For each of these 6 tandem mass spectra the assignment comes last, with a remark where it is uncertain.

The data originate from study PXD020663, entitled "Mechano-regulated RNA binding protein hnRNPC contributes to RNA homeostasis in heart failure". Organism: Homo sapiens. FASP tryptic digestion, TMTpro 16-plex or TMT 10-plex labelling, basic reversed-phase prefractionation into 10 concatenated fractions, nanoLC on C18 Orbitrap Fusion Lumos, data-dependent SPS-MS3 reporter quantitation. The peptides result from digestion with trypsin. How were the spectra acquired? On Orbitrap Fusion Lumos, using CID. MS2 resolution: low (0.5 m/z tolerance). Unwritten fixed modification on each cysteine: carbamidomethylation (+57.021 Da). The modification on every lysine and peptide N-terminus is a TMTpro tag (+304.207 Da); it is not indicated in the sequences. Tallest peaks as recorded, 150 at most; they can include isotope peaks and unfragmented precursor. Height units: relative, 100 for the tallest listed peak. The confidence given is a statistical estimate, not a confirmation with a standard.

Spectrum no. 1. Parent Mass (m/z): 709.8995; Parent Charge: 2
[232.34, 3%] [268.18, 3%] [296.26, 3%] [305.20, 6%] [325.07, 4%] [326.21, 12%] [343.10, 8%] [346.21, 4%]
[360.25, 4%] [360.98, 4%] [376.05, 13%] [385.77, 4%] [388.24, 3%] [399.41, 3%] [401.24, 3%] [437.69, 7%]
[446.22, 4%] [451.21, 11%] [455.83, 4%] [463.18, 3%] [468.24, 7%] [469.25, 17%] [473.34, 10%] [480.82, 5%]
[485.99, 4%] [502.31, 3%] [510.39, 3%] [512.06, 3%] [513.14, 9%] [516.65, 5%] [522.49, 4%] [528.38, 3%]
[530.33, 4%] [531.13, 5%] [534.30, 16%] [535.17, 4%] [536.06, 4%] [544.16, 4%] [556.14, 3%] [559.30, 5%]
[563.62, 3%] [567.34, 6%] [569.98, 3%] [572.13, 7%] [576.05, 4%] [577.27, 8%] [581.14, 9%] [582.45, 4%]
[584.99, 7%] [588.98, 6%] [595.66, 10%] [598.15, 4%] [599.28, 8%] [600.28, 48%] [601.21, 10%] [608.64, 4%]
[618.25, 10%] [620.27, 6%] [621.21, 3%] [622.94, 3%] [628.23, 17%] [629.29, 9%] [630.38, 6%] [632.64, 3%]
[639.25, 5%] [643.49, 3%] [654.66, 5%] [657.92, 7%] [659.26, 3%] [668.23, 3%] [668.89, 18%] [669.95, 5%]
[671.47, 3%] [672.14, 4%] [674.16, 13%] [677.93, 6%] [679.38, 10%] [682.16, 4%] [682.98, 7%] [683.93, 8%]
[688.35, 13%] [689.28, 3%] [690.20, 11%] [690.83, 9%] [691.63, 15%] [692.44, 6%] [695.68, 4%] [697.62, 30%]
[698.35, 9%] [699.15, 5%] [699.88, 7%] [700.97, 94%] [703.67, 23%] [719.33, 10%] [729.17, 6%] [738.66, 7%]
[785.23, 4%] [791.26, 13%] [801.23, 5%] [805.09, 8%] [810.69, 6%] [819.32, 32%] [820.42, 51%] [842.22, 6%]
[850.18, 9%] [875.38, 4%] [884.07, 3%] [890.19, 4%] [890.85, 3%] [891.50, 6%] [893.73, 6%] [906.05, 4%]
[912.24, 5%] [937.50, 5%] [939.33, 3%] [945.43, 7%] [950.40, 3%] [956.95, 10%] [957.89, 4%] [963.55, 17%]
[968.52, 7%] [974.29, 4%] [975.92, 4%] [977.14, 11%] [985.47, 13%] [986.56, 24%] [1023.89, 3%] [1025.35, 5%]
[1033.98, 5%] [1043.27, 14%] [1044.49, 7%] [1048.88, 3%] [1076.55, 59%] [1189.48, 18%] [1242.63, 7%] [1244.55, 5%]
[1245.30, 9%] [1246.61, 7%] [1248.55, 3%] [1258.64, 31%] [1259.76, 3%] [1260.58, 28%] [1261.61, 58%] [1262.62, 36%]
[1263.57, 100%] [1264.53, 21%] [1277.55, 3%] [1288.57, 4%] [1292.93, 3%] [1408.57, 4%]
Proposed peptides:
  ASNLESGIPAR	high, 99%
PTMs: only the fixed ones
Measured neutral mass: 1417.784 Da
Residues the ladder does not order: P9-A10
What each peak is: y3 (343.10), b1 (376.05), b2 (463.18), y5 (513.14), b3-18 (559.30), b3 (577.27), y6 (600.28), y6 isotope (601.21), b4 (690.20), p-18^2+ (700.97), b5 (819.32), b7-18 (945.43), b7 (963.55), y10 (1043.27), b8 (1076.55), b10 (1244.55)

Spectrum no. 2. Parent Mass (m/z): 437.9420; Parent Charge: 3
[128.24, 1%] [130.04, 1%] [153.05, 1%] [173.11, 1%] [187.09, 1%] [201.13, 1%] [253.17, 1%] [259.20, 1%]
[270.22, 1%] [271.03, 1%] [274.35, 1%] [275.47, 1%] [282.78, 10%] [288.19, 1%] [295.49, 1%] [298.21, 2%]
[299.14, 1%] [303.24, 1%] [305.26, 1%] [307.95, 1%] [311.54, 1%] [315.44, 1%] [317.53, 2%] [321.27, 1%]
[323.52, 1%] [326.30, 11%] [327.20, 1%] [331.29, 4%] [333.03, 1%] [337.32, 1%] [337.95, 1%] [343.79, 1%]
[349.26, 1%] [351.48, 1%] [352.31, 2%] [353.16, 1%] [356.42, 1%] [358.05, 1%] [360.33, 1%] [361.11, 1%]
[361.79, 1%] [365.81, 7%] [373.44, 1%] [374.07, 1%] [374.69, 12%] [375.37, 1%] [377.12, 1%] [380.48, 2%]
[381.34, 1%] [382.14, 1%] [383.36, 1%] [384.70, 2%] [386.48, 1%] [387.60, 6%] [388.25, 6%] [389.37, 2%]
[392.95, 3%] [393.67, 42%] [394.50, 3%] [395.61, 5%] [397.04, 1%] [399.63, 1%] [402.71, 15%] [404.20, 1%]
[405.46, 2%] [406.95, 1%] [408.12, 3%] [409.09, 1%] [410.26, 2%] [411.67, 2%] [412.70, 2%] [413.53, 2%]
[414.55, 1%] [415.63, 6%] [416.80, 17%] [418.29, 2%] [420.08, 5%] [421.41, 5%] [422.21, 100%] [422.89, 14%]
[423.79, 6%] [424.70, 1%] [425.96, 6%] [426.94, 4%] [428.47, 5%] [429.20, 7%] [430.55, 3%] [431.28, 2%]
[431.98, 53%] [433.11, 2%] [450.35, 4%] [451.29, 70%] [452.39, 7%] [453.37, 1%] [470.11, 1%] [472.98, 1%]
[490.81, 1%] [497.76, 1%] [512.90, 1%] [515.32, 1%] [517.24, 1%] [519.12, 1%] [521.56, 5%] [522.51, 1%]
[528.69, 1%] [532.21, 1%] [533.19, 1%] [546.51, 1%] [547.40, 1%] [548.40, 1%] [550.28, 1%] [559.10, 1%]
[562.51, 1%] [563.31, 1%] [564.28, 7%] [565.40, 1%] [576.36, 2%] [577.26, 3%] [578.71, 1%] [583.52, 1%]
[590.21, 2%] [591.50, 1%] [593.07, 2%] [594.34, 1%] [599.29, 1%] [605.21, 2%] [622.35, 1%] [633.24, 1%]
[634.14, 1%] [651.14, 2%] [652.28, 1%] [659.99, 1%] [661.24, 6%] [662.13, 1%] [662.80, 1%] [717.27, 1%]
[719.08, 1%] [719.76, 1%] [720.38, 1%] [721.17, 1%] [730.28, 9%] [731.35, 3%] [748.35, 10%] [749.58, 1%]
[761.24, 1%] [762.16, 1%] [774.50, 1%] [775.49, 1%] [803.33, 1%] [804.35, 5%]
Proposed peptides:
  VDAASLK	low, 55%
  PTSASLK	very low, 5%
Measured neutral mass: 1310.804 Da
What each peak is (first sequence): y2^2+ (282.78), y3^2+ (326.30), b4^2+ (331.29), b5^2+ (374.69), b6-18^2+ (422.21), p-18^3+ (431.98), y1 (451.29), y1 isotope (452.39), y2 (564.28), y2 isotope (565.40), b3 (590.21), b4 (661.24), b4 isotope (662.13), b5-18 (730.28), b5-18 isotope (731.35), b5 (748.35)

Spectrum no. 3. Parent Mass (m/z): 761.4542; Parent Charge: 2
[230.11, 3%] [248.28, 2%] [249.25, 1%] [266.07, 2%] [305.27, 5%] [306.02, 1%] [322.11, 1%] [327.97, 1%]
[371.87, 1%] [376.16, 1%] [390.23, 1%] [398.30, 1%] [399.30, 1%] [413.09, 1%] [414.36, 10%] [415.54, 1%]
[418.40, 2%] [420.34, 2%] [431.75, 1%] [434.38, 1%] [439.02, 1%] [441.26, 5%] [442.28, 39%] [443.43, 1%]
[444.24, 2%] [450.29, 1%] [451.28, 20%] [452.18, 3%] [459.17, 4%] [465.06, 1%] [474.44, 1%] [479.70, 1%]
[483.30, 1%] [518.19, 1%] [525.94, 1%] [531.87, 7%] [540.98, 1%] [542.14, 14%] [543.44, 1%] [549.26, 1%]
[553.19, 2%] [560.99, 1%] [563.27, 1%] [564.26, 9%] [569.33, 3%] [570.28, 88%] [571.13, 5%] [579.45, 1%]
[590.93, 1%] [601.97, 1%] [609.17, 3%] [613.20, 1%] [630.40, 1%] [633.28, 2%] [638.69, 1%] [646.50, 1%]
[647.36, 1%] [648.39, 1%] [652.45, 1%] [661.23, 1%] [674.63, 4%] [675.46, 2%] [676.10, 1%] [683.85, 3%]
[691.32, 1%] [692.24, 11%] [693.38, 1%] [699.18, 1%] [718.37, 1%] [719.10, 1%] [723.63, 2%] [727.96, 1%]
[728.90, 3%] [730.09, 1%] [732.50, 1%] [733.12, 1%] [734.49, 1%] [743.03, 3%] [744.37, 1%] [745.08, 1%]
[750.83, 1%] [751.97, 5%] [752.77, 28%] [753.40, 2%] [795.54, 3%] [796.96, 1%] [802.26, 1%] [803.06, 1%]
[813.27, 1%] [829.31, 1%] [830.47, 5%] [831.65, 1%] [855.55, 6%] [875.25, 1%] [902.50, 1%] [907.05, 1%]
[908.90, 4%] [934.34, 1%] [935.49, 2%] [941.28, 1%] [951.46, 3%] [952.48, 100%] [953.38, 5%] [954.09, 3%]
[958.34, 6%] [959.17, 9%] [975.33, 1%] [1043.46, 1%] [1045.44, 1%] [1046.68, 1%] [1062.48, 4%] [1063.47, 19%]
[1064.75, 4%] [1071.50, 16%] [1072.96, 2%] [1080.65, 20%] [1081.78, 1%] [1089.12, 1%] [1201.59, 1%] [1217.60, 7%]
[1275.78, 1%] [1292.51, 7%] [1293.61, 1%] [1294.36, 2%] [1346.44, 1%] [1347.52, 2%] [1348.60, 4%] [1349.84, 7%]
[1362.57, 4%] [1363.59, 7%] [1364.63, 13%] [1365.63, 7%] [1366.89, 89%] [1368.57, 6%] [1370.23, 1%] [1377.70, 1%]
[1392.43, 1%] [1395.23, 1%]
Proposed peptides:
  HQPYQLK	high, 99%
PTMs: only the fixed ones
Measured neutral mass: 1520.894 Da
Residues the ladder does not order: none
What each peak is: a1 (414.36), b1 (442.28), b1 isotope (443.43), y1 (451.28), y1 isotope (452.18), a2 (542.14), b2-17 (553.19), y2 (564.26), b2 (570.28), b2 isotope (571.13), y3 (692.24), y3 isotope (693.38), b4 (830.47), b4 isotope (831.65), y4 (855.55), y5-17 (935.49), y5 (952.48), y5 isotope (953.38), b5 (958.34), y6-17 (1063.47), b6 (1071.50), y6 (1080.65), y6 isotope (1081.78)

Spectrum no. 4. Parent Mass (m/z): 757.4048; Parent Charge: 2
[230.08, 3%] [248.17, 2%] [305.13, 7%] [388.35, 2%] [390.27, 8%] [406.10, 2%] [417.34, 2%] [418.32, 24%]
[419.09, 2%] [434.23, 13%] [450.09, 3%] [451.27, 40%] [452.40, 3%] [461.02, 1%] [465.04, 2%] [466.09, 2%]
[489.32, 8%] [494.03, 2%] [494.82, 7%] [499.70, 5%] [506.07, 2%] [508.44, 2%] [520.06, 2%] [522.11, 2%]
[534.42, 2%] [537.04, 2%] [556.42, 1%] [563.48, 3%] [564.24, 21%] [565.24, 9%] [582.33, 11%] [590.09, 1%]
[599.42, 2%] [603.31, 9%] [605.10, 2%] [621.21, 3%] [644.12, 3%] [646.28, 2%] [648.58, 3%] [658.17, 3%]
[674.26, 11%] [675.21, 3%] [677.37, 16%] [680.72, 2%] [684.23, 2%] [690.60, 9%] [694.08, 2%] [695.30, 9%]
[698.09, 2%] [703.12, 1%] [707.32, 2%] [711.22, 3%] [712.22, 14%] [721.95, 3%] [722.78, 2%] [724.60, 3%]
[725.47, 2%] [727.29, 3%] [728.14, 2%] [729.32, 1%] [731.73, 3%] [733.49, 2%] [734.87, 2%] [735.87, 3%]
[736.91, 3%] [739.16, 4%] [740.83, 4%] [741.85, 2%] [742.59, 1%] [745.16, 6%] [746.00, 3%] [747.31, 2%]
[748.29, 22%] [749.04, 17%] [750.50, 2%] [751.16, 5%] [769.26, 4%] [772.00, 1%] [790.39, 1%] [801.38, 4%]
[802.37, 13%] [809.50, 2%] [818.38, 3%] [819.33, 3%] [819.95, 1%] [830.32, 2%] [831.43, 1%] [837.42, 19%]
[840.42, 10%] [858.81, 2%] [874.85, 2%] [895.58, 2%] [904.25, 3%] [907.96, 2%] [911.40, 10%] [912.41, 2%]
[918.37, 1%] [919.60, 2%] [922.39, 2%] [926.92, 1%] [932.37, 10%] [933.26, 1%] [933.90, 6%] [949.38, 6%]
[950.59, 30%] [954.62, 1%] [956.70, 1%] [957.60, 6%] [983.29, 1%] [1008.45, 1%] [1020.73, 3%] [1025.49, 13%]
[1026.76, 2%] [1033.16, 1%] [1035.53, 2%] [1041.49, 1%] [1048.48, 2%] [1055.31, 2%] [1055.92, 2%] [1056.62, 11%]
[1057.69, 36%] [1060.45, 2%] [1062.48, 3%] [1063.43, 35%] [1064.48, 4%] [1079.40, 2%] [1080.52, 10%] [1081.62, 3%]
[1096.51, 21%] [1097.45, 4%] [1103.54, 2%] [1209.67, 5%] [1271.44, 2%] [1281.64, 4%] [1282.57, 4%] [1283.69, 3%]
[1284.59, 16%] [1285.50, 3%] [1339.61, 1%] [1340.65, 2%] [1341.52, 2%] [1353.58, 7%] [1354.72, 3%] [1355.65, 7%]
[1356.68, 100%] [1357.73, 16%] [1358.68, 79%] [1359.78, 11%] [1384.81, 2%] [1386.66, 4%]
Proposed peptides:
  EMFGYMK	high, 98%
PTMs: only the fixed ones
Measured neutral mass: 1512.795 Da
Residues the ladder does not order: none
What each peak is: b1 (434.23), y1 (451.27), y1 isotope (452.40), y2-18 (564.24), y2 (582.33), b3-17 (695.30), b3 (712.22), p-18^2+ (748.29), b4 (769.26), y4 (802.37), b5 (932.37), b5 isotope (933.26), y5 (949.38), y6-18 (1062.48), b6 (1063.43), b6 isotope (1064.48), y6 (1080.52), y6 isotope (1081.62)

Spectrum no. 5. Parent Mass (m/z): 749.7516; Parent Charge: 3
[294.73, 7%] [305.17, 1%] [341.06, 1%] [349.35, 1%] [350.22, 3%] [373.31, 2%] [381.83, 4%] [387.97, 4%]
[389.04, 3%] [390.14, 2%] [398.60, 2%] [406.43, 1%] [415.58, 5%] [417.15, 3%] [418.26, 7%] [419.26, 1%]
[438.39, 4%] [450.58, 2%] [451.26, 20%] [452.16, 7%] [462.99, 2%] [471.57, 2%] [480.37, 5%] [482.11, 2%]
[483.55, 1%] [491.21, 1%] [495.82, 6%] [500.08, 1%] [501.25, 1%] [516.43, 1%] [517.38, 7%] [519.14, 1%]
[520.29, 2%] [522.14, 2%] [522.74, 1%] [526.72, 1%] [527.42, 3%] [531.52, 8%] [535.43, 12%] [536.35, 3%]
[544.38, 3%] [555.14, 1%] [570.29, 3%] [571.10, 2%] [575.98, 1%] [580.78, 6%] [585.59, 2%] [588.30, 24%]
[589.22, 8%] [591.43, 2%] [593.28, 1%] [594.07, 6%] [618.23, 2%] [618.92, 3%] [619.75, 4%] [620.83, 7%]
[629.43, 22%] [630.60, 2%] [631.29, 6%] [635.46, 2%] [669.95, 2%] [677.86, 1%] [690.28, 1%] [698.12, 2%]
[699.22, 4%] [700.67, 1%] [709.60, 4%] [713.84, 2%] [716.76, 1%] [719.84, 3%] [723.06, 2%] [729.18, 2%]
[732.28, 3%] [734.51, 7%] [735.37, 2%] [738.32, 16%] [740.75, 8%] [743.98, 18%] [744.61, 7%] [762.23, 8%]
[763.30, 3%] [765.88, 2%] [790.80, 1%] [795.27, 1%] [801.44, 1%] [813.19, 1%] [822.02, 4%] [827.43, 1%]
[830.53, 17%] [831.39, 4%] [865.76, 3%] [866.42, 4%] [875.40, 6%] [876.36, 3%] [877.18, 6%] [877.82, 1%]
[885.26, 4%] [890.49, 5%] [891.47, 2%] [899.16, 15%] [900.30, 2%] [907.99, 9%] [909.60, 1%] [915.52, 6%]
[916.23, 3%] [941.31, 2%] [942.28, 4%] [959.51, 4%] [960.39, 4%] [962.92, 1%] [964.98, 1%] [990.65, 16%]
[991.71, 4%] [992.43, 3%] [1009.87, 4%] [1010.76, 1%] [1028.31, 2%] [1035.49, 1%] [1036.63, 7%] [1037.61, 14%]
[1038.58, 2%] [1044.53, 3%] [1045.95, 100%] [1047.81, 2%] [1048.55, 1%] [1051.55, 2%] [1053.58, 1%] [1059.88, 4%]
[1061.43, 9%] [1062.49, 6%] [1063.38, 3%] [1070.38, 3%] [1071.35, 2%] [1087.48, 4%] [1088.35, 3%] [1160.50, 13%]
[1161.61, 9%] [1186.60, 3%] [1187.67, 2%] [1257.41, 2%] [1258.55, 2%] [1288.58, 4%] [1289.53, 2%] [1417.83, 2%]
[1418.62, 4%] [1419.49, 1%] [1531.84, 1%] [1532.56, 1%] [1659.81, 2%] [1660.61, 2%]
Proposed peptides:
  LVNMLDAVQENQHK	high, 99%
PTMs: only the fixed ones
Measured neutral mass: 2246.233 Da
Residues the ladder does not order: M4-L5, E10-Q12
What each peak is: b1 (418.26), b1 isotope (419.26), y1 (451.26), y1 isotope (452.16), b2 (517.38), b7^2+ (531.52), y2-18 (570.29), y2 (588.30), y2 isotope (589.22), y8^2+ (629.43), b3 (631.29), y4 or b12^2+ (830.53), b5 (875.40), b5 isotope (876.36), b13^2+ (899.16), y13^2+ (915.52), y5 (959.51), b6 (990.65), b6 isotope (991.71), b7 (1061.43), b7 isotope (1062.49), y6 (1087.48), y6 isotope (1088.35), b8 (1160.50), b8 isotope (1161.61), y7 (1186.60), y7 isotope (1187.67), b9 (1288.58), b9 isotope (1289.53), b12 (1659.81), b12 isotope (1660.61)

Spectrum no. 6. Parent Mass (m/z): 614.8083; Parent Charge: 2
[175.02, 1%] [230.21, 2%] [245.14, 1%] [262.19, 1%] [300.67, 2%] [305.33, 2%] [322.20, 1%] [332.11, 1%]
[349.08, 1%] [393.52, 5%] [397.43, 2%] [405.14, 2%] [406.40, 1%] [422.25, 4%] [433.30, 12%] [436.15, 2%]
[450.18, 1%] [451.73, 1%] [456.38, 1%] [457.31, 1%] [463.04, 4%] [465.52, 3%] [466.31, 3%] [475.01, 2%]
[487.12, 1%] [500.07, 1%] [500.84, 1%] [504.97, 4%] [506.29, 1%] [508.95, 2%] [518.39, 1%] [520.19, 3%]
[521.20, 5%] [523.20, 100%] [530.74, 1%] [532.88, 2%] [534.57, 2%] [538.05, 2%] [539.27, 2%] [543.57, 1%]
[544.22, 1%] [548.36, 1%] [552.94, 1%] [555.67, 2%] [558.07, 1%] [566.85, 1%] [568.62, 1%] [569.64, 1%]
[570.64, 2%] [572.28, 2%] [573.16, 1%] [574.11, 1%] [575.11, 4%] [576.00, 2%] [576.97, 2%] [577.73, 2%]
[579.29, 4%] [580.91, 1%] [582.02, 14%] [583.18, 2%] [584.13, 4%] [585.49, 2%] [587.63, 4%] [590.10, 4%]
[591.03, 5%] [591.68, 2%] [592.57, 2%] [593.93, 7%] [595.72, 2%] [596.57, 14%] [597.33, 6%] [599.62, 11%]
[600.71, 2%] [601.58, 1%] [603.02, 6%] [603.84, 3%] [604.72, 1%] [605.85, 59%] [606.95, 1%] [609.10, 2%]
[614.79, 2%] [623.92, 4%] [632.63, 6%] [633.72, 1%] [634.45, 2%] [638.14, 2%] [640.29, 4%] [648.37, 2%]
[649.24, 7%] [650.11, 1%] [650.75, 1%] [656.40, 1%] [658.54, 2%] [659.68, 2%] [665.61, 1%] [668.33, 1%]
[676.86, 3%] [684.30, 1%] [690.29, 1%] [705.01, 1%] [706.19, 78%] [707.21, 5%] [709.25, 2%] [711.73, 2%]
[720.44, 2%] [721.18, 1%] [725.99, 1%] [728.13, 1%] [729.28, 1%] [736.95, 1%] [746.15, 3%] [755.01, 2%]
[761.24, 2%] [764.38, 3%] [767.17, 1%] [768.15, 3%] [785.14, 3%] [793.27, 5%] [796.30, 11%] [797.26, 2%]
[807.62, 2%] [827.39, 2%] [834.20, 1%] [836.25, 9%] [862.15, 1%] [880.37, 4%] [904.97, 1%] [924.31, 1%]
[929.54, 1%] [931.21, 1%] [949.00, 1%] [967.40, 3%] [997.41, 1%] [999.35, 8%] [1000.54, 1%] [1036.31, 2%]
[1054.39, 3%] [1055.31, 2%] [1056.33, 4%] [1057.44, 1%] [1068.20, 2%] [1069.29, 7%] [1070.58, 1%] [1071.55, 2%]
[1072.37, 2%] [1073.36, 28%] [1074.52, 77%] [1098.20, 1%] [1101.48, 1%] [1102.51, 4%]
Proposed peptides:
  QSADSSSSR	high, 99%
PTMs: only the fixed ones
Measured neutral mass: 1227.602 Da
Residues the ladder does not order: none
What each peak is: a1 (405.14), b1 (433.30), b2 (520.19), y5 (523.20), p-18^2+ (605.85), y6 (638.14), b4 (706.19), b4 isotope (707.21), y7 (709.25), b5 (793.27), y8 (796.30), y8 isotope (797.26), b6 (880.37), b7 (967.40), b8 (1054.39), b8 isotope (1055.31)